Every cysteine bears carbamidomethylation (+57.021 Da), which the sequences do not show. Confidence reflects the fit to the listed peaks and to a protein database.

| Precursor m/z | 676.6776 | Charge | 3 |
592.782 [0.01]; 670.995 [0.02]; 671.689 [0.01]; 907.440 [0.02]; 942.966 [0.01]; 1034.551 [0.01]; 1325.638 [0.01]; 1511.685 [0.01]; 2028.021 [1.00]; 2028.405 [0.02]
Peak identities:
y9	1034.55
b7	907.44
b11	1325.64
b13	1511.69
precursor-NH3 3+	671.00
precursor	2028.02
Peptide candidates: {"HLNLEYHSSMIADAVK[Lactyl]K": "35%"}

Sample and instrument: organism=Mus musculus. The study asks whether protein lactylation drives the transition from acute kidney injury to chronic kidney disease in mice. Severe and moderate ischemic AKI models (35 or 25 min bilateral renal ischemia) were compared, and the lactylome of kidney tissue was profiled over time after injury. The digestion used trypsin. Acquisition instrument: timsTOF Pro. Charge deconvolution was applied to those fragments whose charge was readable.